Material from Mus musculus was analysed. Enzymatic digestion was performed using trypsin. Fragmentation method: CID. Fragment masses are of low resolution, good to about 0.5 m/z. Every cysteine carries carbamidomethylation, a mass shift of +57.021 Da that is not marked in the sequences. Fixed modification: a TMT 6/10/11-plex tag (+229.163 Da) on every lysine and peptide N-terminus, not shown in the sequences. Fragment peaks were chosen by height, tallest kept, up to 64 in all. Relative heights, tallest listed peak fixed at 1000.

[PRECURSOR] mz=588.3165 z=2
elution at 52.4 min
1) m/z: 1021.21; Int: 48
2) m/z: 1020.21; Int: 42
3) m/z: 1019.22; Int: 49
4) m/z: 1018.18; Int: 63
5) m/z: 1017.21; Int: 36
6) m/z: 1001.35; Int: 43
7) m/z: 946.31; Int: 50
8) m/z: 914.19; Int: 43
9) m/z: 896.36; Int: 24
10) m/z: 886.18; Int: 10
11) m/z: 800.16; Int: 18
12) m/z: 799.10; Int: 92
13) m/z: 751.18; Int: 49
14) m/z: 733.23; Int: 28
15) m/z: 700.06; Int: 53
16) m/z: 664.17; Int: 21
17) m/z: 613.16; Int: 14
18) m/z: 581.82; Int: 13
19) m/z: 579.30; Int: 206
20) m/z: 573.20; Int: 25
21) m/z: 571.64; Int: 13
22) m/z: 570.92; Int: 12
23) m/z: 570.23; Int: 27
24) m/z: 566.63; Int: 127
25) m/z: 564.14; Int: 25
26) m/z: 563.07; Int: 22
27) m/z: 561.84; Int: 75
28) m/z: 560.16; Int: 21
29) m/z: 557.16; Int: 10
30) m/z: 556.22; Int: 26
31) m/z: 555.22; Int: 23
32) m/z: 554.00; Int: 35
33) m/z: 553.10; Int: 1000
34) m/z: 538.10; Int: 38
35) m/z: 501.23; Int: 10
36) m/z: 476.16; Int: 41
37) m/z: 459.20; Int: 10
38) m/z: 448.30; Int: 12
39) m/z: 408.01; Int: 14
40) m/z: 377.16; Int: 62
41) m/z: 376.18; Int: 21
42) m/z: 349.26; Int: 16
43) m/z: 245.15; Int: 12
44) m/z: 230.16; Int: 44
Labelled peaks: 579.30 prec-H2O(2+), 799.10 y7, 377.16 b1, 700.06 y6, 751.18 b5, 1001.35 b7, 914.19 b6, 476.16 b2, 733.23 b5-H2O, 896.36 b6-H2O, 664.17 b4, 800.16 y7 isotope
Shortlist:
1. FVSTSYSR, probability 99%
Chemical formula: C50[13C]4H83N12[15N]O16
Precursor mass error: -0.1 ppm
Explained intensity: 26%
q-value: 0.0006
Source protein: Keratin, type II cytoskeletal 1 (Krt1, P04104)
Taxon: Mus musculus
Neutral mass: 1174.618 Da